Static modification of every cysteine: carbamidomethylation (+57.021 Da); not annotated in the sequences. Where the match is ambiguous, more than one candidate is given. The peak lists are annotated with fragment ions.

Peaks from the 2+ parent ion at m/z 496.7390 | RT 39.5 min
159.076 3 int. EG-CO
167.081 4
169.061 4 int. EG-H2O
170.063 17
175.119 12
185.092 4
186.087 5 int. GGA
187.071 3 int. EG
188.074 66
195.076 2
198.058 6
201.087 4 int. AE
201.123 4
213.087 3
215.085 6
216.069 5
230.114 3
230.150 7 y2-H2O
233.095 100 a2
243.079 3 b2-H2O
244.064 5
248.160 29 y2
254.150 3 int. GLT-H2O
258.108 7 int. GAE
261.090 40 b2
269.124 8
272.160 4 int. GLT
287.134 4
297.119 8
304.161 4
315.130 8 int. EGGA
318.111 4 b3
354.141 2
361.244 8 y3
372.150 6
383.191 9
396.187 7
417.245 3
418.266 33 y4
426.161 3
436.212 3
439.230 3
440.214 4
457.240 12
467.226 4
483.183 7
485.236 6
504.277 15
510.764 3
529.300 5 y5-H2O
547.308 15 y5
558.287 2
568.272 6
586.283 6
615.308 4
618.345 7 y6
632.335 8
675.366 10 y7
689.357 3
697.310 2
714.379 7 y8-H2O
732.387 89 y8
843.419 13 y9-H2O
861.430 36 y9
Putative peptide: MEGGAEGLTK (99%)
Modified residues: none
Chemical formula: C40H69N11O16S
Precursor mass error: -1.0 ppm
Source protein: Small ribosomal subunit protein uS2 (rpsB, Q5LRZ4)
Taxon: Ruegeria pomeroyi
Neutral mass: 991.463 Da

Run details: Organisms in this study: Alteromonas macleodii and Ruegeria pomeroyi DSS-3. Sample conditions: strain: DSS-3; material: cells; medium: glucose + acetate. Digested with trypsin. Instrument used: Orbitrap Fusion.